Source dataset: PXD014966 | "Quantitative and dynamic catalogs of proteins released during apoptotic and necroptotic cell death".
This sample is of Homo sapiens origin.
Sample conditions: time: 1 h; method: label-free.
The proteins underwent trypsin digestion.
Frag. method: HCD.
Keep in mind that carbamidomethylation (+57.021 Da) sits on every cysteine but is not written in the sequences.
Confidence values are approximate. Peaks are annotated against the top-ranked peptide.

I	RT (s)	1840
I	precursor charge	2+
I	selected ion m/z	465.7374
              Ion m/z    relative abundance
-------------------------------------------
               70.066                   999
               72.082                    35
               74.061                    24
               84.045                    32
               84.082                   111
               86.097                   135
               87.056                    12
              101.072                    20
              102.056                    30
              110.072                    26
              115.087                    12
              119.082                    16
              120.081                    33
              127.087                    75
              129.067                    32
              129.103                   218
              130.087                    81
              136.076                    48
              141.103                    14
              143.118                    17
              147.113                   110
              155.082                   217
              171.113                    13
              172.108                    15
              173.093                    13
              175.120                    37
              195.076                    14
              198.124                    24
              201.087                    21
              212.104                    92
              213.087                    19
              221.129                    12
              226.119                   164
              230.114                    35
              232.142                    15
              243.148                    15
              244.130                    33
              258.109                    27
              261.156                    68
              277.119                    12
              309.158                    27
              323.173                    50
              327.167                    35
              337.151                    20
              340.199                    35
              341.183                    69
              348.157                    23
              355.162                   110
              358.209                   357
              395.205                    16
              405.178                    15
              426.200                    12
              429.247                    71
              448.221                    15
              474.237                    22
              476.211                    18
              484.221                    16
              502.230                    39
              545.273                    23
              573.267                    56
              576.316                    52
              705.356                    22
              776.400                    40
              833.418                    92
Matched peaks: 147.113 -> y1 +K | 261.156 -> y2 +N | 358.209 -> y3 +P | 429.247 -> y4 +A | 576.316 -> y5 +F | 705.356 -> y6 +E | 776.400 -> y7 +A | 833.418 -> y8 +G | 155.082 -> b2 +PG | 226.119 -> b3 +A | 355.162 -> b4 +E | 502.230 -> b5 +F | 573.267 -> b6 +A | 129.103 -> y1-18 | 130.087 -> y1-17 | 243.148 -> y2-18 | 244.130 -> y2-17 | 340.199 -> y3-18 | 341.183 -> y3-17 | 337.151 -> b4-18 | 484.221 -> b5-18 | 127.087 -> a2 | 198.124 -> a3 | 327.167 -> a4 | 474.237 -> a5 | 545.273 -> a6 | 101.072 -> int. GA-28 | 129.067 -> int. GA | 173.093 -> int. AE-28 | 201.087 -> int. AE | 212.104 -> int. PN | 258.109 -> int. GAE | 277.119 -> int. EF | 348.157 -> int. AEF | 405.178 -> int. GAEF | 70.066 -> immonium P | 84.045 -> immonium E-18 | 84.082 -> immonium K-17 | 87.056 -> immonium N | 102.056 -> immonium E | 120.081 -> immonium F
Ranking:
#1 PGAEFAPNK (prob. 99%)
Modifications: none; Monoisotopic mass: 929.4607 Da; Precursor mass error: -0.5 ppm; Matched intensity: 85%; Backbone bonds with an ion: 8 of 8; Protein match: Non-POU domain-containing octamer-binding protein (NONO, Q15233); Protein positions: 459-467; Precursor neutral mass: 929.460 Da; Specificity: one end was not made by the enzyme